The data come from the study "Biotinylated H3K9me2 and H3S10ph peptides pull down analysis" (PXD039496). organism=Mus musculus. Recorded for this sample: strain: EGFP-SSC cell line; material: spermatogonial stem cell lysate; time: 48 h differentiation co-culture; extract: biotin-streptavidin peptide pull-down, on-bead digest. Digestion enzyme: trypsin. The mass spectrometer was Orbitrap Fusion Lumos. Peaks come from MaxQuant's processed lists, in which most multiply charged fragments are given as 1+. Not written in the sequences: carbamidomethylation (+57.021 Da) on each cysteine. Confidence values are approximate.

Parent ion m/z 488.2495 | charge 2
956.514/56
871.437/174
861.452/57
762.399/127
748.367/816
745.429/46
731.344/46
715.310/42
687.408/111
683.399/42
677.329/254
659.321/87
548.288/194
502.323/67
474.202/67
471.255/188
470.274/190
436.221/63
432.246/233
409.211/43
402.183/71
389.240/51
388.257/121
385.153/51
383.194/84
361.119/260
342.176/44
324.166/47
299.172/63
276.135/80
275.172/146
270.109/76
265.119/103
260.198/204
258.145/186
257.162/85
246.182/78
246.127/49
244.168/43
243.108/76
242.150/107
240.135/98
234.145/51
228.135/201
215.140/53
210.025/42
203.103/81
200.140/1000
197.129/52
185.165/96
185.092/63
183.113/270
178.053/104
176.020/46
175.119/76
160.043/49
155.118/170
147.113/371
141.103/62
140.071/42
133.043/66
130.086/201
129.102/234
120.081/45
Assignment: NLAECLQK, probability 99%
Calculated mass: 974.4855 Da
Bonds covered: 7 of 7
Taxon: Mus musculus
Neutral mass: 974.484 Da
Peak annotations: 200.14 a2 | 748.37 y6 | 147.11 y1 | 361.12 internal-AEC | 677.33 y5 | 129.10 y1-18 | 228.14 b2 | 130.09 y1-17 | 548.29 y4 | 258.15 y2-17 | 275.17 y2 | 388.26 y3 | 242.15 internal-LQ | 659.32 y5-18 | 257.16 y2-18 | 402.18 internal-CLQ | 474.20 internal-LAEC | 133.04 imm. C(cam) | 299.17 b3 | 861.45 y7 | 731.34 y6-17